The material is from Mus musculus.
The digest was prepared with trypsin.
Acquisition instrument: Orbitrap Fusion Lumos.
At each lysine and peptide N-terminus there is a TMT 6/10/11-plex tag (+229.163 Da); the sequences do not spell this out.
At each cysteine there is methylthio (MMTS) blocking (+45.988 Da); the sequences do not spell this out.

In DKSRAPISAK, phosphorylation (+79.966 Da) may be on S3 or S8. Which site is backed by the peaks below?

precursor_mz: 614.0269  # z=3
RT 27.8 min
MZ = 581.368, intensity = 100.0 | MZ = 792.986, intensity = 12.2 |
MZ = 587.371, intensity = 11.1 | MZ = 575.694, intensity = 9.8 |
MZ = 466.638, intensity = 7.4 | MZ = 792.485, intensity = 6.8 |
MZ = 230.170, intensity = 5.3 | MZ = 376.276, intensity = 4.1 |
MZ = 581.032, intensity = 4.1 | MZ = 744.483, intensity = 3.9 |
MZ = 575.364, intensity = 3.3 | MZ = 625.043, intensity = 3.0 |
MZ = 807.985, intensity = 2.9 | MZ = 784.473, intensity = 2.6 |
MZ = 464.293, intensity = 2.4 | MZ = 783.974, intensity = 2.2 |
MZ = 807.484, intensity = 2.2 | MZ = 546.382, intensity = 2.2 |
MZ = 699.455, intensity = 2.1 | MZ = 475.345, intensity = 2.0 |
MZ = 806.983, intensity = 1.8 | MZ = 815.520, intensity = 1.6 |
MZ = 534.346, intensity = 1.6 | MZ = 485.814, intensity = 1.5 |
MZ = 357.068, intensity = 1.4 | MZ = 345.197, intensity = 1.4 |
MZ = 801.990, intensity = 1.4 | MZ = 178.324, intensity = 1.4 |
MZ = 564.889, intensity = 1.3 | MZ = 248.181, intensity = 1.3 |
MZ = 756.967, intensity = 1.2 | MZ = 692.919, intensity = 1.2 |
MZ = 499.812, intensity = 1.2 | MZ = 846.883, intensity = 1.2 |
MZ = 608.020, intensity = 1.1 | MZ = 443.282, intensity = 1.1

Checked against y3 at 534.346, y5 at 744.483 and y6 at 815.520: S3 fits, no fit for S8. The modification is assigned to S3: DKS[+79.9663]RAPISAK.

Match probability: 0.99
Interpreted peaks: prec-H3PO4+++ = 581.368, cleaved tag = 230.170, y1 = 376.276, y5 = 744.483, b4-H3PO4++ = 464.293, y9-H3PO4++ = 699.455, y6 = 815.520, y3 = 534.346, b1 = 345.197, b5-H3PO4++ = 499.812, prec-H2O+++ = 608.020